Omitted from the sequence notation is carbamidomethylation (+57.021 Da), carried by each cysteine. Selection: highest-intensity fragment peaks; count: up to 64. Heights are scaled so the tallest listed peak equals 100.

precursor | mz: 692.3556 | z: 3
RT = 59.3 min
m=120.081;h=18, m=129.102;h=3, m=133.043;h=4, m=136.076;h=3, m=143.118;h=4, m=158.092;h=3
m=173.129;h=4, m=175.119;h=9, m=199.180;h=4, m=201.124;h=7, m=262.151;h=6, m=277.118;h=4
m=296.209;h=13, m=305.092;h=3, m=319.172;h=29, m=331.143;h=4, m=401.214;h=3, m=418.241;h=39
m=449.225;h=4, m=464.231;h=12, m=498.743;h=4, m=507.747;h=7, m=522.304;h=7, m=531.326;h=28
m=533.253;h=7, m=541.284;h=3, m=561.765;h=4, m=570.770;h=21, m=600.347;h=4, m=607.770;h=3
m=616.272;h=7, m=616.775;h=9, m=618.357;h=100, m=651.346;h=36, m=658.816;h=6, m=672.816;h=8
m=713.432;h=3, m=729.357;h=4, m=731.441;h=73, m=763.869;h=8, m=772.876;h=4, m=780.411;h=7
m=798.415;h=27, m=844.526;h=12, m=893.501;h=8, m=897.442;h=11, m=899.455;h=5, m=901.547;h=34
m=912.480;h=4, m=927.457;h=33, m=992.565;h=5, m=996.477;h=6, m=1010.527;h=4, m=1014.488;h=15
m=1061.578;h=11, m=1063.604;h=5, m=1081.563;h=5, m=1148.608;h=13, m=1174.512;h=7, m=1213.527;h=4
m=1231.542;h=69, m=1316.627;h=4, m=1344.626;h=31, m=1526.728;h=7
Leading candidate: (+26.02)-RIPEEFESCGLLSIVGSR
Probability: 60%
Could also be: something unlisted, 40%
Precursor neutral mass: 2074.045 Da
Annotation: 120.081 (imm. F); 133.043 (imm. C(cam)); 158.092 (y1-NH3); 173.129 (int. LS-CO); 175.119 (y1); 201.124 (int. LS); 262.151 (y2); 277.118 (int. EF); 296.209 (b2); 305.092 (int. SCG); 319.172 (y3); 331.143 (int. CGL); 401.214 (y4-NH3); 418.241 (y4); 464.231 (b7^2); 498.743 (b8-H2O^2); 507.747 (b8^2); 522.304 (b4); 531.326 (y5); 600.347 (y6-H2O); 616.272 (b10^2); 616.775 (b10^2 M+1); 618.357 (y6); 651.346 (b5); 672.816 (b11^2); 713.432 (y7-H2O); 729.357 (b12^2); 731.441 (y7); 763.869 (b13-H2O^2); 772.876 (b13^2); 780.411 (b6-H2O); 798.415 (b6); 844.526 (y8); 901.547 (y9); 927.457 (b7); 996.477 (b8-H2O); 1014.488 (b8); 1061.578 (y10); 1148.608 (y11); 1174.512 (b9); 1213.527 (b10-H2O); 1231.542 (b10); 1316.627 (a11); 1344.626 (b11); 1526.728 (b13-H2O)

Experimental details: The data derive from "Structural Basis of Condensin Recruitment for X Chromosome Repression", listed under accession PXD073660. Sample organism: Caenorhabditis elegans. Conditions of this sample: treatment: BS3 cross-linking; dose: 0.5 mM BS3; extract: in-gel trypsin digest of cross-linked bands. Digestion enzyme: trypsin. The mass spectrometer used for acquisition was Orbitrap Ascend.